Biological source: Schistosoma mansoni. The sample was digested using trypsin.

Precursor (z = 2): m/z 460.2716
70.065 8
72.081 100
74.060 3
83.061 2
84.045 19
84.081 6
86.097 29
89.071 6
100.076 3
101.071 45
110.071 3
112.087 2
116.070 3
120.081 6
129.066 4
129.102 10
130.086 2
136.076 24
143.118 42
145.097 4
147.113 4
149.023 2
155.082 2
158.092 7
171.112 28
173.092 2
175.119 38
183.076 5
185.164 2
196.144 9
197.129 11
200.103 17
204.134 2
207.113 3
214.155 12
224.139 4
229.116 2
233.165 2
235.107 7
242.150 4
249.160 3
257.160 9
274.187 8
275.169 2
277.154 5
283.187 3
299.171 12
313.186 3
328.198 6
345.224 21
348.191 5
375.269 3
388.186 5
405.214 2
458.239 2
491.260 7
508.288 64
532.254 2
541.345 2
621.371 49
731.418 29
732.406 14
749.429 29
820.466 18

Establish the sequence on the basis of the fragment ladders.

Taking the precursor at m/z 460.2716 with its charge of 2+, we get a neutral mass of 918.529 Da.

y series, reading in from the C-terminus, initial value water plus a proton (19.018):
y1 175.119: +156.101 = R
y2 274.187: +99.068 = V
y3 345.224: +71.037 = A
y4 508.288: +163.064 = Y
y5 621.371: +113.083 = L/I
y6 749.429: +128.058 = Q
y7 820.466: +71.037 = A
Subtracting the last y ion from MH+: 99.07 = V

The b series goes from the N-terminus, and its starting value is a proton (1.007):
b2 171.112: +170.105 = a gap (could be A + V, or G + L/I, in either order)
b3 299.171: +128.059 = Q

The matching peptide is VAQIYAVR; 918.529 Da is its calculated mass. The mass differences alone cannot distinguish L from I.

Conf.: 0.99
Fragment assignments:
175.119,y1
274.187,y2
345.224,y3
508.288,y4
621.371,y5
749.429,y6
820.466,y7
171.112,b2
299.171,b3
158.092,y1-NH3
257.160,y2-NH3
328.198,y3-NH3
491.260,y4-NH3
732.406,y6-NH3
143.118,a2
200.103,int AQ
207.113,int YA-CO
214.155,int QI-CO
235.107,int YA
242.150,int QI
249.160,int IY-CO
277.154,int IY
313.186,int AQI
348.191,int IYA
405.214,int QIY
72.081,immonium V
84.045,immonium Q-NH3
86.097,immonium L/I
101.071,immonium Q
112.087,immonium R-NH3
136.076,immonium Y